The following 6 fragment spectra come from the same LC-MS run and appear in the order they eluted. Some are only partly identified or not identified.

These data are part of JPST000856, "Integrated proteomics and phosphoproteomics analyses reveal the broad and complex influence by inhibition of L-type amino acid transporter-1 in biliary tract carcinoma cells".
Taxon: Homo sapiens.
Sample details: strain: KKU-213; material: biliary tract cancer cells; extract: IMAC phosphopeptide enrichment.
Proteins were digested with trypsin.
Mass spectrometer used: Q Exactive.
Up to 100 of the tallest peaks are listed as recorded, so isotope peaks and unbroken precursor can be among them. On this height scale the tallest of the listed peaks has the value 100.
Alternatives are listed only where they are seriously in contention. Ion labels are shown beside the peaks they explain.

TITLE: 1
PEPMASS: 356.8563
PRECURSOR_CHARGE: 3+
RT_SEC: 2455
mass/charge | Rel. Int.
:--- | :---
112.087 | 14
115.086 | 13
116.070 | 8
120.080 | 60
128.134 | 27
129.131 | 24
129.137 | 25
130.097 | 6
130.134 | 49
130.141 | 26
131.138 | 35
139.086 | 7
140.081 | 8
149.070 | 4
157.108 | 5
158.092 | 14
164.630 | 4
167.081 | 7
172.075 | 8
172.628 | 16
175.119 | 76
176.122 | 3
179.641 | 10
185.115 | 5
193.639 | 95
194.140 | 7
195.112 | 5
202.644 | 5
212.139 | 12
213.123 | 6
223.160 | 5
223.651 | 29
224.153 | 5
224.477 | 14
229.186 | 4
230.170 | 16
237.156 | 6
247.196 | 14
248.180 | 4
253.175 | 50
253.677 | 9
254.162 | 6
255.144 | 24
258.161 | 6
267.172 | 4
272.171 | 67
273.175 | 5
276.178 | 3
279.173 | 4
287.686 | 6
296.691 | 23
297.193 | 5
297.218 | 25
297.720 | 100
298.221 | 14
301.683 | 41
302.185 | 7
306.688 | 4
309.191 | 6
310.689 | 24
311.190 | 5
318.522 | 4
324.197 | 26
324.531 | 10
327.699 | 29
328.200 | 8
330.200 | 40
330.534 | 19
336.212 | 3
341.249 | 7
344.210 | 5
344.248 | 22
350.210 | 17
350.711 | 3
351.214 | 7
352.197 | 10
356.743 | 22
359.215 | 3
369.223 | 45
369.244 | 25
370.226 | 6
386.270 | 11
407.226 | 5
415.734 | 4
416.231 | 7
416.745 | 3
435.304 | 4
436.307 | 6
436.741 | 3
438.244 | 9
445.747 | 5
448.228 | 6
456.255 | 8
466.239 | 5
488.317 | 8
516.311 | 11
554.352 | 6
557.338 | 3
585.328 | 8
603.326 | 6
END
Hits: unknown
Precursor neutral mass: 1067.547 Da

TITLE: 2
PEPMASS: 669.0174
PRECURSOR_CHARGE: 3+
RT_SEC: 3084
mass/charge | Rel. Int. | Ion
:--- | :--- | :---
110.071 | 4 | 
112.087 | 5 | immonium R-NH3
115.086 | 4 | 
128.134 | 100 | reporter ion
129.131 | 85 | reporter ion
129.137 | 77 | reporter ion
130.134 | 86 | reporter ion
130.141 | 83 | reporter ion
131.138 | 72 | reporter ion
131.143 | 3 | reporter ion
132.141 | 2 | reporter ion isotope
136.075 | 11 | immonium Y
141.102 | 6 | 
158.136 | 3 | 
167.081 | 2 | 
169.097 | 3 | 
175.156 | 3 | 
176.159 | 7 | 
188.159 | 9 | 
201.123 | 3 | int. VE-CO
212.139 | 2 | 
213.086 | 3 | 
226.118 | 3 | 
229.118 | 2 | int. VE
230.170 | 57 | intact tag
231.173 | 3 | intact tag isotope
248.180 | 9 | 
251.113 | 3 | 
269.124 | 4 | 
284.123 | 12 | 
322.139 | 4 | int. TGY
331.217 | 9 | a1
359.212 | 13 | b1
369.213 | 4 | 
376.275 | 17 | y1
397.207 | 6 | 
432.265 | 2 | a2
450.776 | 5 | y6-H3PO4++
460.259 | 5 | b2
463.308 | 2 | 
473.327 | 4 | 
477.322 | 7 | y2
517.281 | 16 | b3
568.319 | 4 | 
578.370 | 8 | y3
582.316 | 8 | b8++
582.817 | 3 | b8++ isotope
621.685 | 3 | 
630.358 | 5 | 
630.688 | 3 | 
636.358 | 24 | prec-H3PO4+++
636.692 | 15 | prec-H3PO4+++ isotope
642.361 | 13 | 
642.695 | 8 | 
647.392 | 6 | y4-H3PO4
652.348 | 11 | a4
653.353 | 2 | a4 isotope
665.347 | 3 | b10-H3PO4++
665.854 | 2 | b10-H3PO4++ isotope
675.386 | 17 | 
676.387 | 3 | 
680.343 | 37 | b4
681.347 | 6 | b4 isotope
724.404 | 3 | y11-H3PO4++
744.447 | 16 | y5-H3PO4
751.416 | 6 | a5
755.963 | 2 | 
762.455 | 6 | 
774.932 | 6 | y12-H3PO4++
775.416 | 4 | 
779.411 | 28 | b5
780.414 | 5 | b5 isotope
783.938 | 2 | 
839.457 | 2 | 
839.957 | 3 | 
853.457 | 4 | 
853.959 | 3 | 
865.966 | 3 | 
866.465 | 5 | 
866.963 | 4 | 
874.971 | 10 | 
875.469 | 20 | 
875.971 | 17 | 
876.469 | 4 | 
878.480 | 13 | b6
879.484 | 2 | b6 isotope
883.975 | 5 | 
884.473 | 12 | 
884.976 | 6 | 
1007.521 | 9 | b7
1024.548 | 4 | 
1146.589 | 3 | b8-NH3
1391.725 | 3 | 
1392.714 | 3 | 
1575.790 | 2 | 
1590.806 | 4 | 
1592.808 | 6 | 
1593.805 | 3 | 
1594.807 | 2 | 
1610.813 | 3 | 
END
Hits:
1) [TMT6plex]-ETGYVVERPS[Phospho]TTK[TMT6plex] [very strong, 99%]
Monoisotopic mass: 2004.0335 Da
Share of listed intensity explained: 75%
Bonds covered: 11 of 12
Protein's organism: Homo sapiens
Precursor neutral mass: 2004.030 Da

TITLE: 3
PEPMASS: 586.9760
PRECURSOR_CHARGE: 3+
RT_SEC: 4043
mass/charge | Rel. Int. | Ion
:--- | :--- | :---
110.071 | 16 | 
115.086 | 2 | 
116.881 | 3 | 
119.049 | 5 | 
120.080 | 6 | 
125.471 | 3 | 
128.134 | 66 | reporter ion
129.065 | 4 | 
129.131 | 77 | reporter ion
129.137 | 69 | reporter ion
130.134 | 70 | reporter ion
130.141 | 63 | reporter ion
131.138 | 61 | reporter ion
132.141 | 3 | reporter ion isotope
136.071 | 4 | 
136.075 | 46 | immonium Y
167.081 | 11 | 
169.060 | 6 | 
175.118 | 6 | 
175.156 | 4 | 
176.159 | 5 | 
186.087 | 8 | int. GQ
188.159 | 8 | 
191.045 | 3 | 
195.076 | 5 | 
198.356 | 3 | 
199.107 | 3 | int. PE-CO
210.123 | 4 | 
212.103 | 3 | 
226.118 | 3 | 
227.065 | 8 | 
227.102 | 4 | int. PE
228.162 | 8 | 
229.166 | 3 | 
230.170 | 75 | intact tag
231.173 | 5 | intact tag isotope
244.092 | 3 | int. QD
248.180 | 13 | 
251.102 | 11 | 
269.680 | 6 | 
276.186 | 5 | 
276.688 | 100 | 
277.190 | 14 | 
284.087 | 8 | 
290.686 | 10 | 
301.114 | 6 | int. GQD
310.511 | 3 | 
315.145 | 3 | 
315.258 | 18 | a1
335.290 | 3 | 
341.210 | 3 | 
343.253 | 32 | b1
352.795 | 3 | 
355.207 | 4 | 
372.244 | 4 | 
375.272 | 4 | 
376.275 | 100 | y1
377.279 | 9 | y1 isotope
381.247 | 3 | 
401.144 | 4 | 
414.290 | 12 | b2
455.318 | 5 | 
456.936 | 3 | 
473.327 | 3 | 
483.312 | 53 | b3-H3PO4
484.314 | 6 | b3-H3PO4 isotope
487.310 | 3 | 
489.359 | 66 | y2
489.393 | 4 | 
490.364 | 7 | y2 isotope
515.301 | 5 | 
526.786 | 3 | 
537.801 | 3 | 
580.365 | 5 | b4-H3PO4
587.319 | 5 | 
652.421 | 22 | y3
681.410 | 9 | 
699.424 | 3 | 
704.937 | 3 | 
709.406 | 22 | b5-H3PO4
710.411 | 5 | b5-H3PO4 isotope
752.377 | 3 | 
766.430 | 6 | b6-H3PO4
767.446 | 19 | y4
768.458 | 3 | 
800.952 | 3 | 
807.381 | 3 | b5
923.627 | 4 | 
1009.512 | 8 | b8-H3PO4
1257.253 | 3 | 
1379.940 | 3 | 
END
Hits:
1) [TMT6plex]-IAS[Phospho]PEGQDYLK[TMT6plex] [very strong, 99%]
Monoisotopic mass: 1757.9007 Da
Share of listed intensity explained: 71%
Bonds covered: 7 of 10
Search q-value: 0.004
Protein's organism: Homo sapiens
Precursor neutral mass: 1757.906 Da

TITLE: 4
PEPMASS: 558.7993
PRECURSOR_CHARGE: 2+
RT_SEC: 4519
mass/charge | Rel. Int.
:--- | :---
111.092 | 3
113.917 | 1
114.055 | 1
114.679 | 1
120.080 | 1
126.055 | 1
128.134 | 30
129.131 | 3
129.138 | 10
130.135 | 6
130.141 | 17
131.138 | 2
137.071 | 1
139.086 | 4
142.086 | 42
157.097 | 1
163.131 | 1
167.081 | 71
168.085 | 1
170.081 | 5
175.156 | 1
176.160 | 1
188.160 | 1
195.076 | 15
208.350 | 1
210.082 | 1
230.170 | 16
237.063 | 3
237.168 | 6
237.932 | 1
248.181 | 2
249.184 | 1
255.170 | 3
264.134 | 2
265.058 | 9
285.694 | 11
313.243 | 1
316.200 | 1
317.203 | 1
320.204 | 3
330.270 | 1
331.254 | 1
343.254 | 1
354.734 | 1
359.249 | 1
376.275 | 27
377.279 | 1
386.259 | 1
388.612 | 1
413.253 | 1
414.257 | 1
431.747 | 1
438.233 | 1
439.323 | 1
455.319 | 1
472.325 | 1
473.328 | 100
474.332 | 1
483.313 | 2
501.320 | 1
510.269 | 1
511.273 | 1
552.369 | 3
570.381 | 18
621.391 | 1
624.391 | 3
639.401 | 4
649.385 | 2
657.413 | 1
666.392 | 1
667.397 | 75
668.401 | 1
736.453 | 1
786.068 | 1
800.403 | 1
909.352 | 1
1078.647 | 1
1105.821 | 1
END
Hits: no reliable match
Precursor neutral mass: 1115.584 Da

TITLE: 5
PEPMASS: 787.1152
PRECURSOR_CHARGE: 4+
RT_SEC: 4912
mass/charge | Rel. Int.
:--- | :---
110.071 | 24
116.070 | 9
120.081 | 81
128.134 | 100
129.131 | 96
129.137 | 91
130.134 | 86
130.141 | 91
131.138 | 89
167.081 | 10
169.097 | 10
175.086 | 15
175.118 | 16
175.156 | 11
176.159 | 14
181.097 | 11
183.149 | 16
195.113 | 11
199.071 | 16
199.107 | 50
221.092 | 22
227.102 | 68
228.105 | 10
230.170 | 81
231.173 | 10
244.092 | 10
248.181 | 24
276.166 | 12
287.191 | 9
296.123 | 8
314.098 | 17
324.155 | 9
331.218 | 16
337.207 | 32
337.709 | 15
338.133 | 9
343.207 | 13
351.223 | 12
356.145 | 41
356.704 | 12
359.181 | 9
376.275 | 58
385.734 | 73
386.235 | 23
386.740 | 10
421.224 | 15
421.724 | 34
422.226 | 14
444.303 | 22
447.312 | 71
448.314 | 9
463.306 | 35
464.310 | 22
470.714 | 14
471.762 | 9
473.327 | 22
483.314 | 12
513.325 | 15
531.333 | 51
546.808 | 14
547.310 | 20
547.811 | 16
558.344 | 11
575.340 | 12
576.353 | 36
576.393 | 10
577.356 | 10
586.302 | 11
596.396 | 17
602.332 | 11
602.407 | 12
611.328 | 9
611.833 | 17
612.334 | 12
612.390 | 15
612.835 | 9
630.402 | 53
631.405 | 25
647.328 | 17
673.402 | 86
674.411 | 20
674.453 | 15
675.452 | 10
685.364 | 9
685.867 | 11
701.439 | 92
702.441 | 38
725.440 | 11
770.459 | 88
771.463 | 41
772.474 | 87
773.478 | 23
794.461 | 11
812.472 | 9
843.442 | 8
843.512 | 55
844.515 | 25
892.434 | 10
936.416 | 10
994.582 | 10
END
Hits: no peptide assigned
Precursor neutral mass: 3144.432 Da

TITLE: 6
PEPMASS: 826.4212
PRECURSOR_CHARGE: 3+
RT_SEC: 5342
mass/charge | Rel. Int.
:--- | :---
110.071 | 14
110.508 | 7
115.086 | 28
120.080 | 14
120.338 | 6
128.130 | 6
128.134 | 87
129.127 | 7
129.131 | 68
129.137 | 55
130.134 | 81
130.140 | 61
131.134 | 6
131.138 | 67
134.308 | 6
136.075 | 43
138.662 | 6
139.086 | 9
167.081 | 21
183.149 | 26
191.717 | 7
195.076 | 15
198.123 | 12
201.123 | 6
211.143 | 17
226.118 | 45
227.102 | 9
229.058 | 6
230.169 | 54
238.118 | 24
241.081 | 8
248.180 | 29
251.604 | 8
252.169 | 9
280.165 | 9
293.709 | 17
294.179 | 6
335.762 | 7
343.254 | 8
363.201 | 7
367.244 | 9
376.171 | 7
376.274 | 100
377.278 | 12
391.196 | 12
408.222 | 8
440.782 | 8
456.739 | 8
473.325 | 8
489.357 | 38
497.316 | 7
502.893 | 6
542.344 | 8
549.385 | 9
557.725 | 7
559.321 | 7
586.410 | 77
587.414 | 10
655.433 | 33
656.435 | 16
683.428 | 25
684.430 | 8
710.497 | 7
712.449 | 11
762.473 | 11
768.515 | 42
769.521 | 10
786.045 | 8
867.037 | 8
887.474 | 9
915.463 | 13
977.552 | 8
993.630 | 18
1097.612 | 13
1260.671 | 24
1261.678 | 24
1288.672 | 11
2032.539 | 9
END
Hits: none found
Precursor neutral mass: 2476.242 Da